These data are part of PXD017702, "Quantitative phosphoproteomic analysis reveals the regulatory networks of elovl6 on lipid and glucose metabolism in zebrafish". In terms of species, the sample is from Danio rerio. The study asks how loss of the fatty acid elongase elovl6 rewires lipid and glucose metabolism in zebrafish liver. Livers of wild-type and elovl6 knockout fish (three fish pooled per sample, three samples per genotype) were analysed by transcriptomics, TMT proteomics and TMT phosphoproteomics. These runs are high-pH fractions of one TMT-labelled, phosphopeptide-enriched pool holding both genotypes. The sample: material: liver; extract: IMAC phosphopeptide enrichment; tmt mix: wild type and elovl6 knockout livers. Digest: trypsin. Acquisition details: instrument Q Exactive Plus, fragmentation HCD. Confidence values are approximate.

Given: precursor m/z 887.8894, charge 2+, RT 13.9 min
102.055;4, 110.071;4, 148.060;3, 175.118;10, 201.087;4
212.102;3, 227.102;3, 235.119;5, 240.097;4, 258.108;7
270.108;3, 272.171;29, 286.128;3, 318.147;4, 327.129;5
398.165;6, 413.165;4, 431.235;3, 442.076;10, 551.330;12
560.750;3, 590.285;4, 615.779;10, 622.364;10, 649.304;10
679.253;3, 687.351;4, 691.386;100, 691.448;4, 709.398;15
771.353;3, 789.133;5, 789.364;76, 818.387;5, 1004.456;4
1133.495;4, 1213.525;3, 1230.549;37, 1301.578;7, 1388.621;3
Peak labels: 175.118 is y1 +R; 431.235 is y3 +QQ; 687.351 is y5 +QQ; 818.387 is y6 +M; 1004.456 is y8 +GE; 1133.495 is y9 +E; 1230.549 is y10 +P; 615.779 is y10++; 1301.578 is y11 +A; 1388.621 is y12 +S; 258.108 is b3 +EGA; 1213.525 is y10-NH3; 240.097 is b3-H2O; 102.055 is a1; 413.165 is PEGE internal
Sequences that fit:
* EGAESAPEGEMQQQQR: very strong, 99%
Molecular formula: C69H111N23O30S
Precursor mass error: +3.1 ppm
From protein: Y-box-binding protein 1 (ybx1, B5DE31)
Stretches of unproven order: E1-A3, G9-E10